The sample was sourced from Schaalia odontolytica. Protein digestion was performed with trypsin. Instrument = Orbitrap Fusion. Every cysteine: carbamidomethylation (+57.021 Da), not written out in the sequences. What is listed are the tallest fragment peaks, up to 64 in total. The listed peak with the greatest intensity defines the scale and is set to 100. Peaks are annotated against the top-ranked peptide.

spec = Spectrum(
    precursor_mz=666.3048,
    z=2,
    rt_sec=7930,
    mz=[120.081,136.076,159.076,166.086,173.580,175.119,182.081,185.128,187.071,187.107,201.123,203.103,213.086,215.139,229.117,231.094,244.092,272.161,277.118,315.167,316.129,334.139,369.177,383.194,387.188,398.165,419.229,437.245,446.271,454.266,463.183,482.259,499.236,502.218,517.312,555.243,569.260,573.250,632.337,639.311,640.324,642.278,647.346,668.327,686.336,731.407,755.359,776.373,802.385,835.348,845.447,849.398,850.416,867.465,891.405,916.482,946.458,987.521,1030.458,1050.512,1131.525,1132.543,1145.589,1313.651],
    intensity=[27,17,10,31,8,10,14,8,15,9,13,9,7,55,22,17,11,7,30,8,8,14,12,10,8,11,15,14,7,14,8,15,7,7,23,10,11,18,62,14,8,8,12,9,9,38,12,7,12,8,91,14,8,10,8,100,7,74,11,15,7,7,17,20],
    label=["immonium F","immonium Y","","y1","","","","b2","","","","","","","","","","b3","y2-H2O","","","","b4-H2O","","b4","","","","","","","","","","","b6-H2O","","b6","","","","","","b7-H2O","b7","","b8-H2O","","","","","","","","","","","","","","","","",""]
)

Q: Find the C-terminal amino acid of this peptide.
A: Phenylalanine, i.e. F.

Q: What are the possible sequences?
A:
#1 IASDEGISYTEF (prob. 99%)